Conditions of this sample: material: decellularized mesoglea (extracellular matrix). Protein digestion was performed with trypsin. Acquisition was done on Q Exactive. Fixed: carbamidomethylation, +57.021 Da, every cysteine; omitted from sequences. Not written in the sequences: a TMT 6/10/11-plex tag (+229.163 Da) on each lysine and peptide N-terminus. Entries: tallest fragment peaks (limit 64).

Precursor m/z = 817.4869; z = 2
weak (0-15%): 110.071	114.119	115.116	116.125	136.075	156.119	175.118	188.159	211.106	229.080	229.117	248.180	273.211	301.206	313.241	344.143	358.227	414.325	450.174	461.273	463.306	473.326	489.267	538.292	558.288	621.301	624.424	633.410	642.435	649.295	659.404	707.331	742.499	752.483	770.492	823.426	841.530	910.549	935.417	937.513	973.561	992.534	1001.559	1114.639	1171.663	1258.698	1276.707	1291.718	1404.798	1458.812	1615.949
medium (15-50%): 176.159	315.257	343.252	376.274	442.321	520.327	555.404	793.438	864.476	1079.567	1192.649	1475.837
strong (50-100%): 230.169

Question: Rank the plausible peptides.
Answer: LVLSQACLGSK
Match confidence: 0.99

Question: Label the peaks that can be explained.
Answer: 230.17 = tag ion | 343.25 = b1+ | 442.32 = b2+ | 1079.57 = y8+ | 1192.65 = y9+ | 555.40 = b3+ | 520.33 = y3+ | 376.27 = y1+ | 315.26 = a1+ | 864.48 = y6+ | 793.44 = y5+ | 1291.72 = y10+ | 770.49 = b5+ | 642.44 = b4+ | 841.53 = b6+ | 633.41 = y4+ | 992.53 = y7+ | 1001.56 = b7+ | 463.31 = y2+ | 414.33 = a2+ | 1114.64 = b8+ | 1258.70 = b10+ | 752.48 = b5-H2O+ | 742.50 = a5+ | 1171.66 = b9+ | 973.56 = a7+ | 624.42 = b4-H2O+